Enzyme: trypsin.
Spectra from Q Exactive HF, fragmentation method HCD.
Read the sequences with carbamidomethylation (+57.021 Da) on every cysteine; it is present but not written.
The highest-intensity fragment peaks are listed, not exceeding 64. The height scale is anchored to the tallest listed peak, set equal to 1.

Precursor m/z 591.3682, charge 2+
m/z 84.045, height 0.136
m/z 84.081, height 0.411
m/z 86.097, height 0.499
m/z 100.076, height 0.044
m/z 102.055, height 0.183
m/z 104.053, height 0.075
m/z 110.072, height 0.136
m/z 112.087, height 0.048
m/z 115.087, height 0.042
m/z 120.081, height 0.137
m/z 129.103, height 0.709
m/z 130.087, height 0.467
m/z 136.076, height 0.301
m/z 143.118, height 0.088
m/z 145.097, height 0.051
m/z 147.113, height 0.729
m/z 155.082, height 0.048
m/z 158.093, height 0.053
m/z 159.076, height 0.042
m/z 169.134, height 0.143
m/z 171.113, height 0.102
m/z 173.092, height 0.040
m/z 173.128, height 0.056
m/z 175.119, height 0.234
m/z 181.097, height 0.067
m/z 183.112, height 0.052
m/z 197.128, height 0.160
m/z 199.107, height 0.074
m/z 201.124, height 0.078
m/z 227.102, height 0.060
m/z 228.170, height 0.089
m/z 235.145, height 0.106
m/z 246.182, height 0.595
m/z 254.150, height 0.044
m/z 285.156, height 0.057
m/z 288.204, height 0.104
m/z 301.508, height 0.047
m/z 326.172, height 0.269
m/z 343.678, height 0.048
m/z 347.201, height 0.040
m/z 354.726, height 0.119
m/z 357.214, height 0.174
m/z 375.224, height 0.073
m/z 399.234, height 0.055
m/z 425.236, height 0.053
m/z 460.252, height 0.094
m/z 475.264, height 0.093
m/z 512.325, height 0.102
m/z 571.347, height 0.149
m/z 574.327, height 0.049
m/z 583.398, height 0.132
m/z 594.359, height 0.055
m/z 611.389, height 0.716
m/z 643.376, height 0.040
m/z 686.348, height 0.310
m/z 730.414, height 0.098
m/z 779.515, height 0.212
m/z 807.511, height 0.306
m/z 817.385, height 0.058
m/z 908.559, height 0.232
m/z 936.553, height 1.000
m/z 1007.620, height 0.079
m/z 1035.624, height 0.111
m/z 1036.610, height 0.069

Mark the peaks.
y1 +K 147.113, y2 +V 246.182, y3 +E 375.224, y5 +PV 571.347, b3 +RLE 399.234, b4 +L 512.325, b5 +V 611.389, b6^2 +P 354.726, b7 +V 807.511, b8 +E 936.553, b9 +V 1035.624, y1-18 129.103, y1-17 130.087, y2-18 228.170, y3-18 357.214, y9-18 1007.620, b5-17 594.359, a5 583.398, a7 779.515, a8 908.559, VP-28 internal 169.134, VP internal 197.128, PVE internal 326.172, immonium E-18 84.045, immonium K-17 84.081, immonium L/I 86.097, immonium E 102.055, immonium R-17 112.087

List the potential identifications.
* RLELVPVEVK (prob. 99%)

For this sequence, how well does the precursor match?
We calculate m/z 591.3663, so the error is +3.3 ppm.

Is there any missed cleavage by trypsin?
Missed after R1; count 1.

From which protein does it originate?
SMI1/KNR4 family protein (OGH68_14430, A0ABY6I6L0), residues 121 to 130.